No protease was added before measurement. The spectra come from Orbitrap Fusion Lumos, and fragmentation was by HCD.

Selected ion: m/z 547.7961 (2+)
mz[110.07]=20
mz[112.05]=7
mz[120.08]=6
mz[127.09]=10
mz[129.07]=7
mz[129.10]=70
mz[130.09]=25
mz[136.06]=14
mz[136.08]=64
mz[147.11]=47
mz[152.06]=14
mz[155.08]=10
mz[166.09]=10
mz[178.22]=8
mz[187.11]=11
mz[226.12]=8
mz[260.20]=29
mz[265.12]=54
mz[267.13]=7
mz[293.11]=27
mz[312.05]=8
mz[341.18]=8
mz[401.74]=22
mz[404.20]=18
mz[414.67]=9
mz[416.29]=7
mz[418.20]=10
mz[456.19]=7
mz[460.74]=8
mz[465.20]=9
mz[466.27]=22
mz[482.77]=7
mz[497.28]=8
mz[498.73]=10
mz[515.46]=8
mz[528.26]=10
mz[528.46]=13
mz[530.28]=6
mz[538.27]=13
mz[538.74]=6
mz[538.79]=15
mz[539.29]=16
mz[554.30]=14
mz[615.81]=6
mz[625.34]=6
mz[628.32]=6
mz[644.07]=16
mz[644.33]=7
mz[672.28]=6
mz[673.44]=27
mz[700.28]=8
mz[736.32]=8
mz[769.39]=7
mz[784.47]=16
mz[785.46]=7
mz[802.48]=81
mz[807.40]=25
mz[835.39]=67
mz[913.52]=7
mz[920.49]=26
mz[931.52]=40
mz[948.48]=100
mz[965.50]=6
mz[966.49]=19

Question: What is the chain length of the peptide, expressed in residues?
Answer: The peptide has 9 residues.

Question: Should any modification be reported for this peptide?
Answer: Negative.

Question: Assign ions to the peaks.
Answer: 147.11: y1 | 260.20: y2 | 416.29: y4 | 673.44: y6 | 802.48: y7 | 401.74: y7++ | 931.52: y8 | 466.27: y8++ | 293.11: b2 | 736.32: b6 | 835.39: b7 | 418.20: b7++ | 948.48: b8 | 129.10: y1-H2O | 130.09: y1-NH3 | 784.47: y7-H2O | 785.46: y7-NH3 | 265.12: a2 | 807.40: a7 | 920.49: a8 | 538.79: prec-H2O++ | 539.29: prec-NH3++ | 136.08: Y immonium

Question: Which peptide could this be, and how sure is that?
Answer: YEETRGVLK
Match probability: 99%

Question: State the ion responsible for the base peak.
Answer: You are looking at b8 at m/z 948.48, which corresponds to the first 8 residues (YEETRGVL), charge 1+.

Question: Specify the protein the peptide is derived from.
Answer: Histone H4 (H4C1, P62805), residues 52 to 60.

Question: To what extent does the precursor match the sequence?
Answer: The m/z should be 547.7957 in theory, so the error is +0.8 ppm.

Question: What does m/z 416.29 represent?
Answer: The annotation at m/z 416.29 is y4, which stands for the last 4 residues (GVLK), charge 1+.